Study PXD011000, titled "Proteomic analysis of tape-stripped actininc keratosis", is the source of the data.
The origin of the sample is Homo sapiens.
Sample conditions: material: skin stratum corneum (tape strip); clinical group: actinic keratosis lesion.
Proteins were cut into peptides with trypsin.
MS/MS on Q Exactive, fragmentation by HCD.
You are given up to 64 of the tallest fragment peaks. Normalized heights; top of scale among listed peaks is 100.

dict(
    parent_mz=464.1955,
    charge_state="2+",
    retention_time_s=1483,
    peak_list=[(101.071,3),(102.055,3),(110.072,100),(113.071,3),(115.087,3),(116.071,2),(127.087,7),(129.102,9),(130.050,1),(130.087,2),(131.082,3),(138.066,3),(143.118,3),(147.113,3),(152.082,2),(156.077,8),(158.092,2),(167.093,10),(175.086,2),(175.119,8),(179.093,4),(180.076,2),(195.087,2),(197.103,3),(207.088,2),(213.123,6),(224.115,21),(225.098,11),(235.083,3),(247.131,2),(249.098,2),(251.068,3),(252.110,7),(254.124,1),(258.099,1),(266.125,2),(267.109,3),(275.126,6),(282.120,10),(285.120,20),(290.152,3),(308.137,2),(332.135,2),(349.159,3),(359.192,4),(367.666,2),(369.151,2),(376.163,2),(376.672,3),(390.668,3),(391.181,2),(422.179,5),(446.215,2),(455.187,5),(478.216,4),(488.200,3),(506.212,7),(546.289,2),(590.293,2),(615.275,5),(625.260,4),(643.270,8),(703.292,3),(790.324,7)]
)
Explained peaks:
| m/z | ion |
|---|---|
| 285.12 | y2 +HE |
| 422.18 | y3 +H |
| 703.29 | y6 +GSH |
| 790.32 | y7 +S |
| 225.10 | b2 +HS |
| 282.12 | b3 +G |
| 369.15 | b4 +S |
| 506.21 | b5 +H |
| 643.27 | b6 +H |
| 390.67 | b7 2+ +H |
| 130.05 | y1-H2O |
| 267.11 | y2-H2O |
| 207.09 | b2-H2O |
| 488.20 | b5-H2O |
| 625.26 | b6-H2O |
| 197.10 | a2 |
| 254.12 | a3 |
| 478.22 | a5 |
| 615.28 | a6 |
| 455.19 | prec-H2O 2+ |
| 247.13 | int(HH-CO) |
| 275.13 | int(HH) |
| 102.06 | E immonium |
| 110.07 | H immonium |
Candidates, best first:
- HSGSHHHE, very strong
Modified residues: none | Molecular formula: C37H50N16O13 | Monoisotopic mass: 926.3743 Da | Precursor mass error: +2.3 ppm | Matched intensity: 59% | Backbone bonds with an ion: 7 of 7 | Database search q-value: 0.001 | Protein: Filaggrin (FLG, P20930) | Taxon: Homo sapiens | Precursor neutral mass: 926.376 Da | Peptide ends: one end was not made by the enzyme